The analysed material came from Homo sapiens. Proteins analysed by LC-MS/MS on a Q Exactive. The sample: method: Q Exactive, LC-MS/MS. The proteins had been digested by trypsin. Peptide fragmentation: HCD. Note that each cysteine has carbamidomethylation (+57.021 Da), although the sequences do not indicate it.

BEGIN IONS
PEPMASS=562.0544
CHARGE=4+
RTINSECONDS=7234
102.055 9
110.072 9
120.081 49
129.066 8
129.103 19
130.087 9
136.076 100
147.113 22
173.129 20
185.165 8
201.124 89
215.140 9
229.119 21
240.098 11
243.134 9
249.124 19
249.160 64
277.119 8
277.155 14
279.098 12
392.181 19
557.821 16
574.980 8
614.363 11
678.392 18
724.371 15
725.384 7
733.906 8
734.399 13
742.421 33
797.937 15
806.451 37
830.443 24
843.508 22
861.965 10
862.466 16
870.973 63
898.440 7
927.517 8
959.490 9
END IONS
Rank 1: LYDIEQQQIRN[Deamidated]ALENIRK
Confidence in the match: strong, 95%
Not ruled out: LYDIEQQQIRNALEN[Deamidated]IRK, very weak, 5%
Elemental formula: C97H161N29O32
Monoisotopic mass: 2244.1862 Da
Matched intensity: 75%
Bonds covered: 10 of 17
Order taken from the database: L1-Y2, R10-N11, A12-R17
Peak identities for the first candidate: imm. E 102.055; y1-H2O 129.103; y1-NH3 130.087; imm. Y 136.076; y1 147.113; DI-CO internal 201.124; IE-CO internal 215.140; DI internal 229.119; IE internal 243.134; a2 249.160; b2 277.155; YD internal 279.098; b3 392.181; y9++ 557.821; y10++ 614.363; y11++ 678.392; y12-NH3++ 733.906; y12++ 742.421; y13-NH3++ 797.937; y13++ 806.451; y7 843.508; y14-H2O++ 861.965; y14-NH3++ 862.466; y14++ 870.973; y15++ 927.517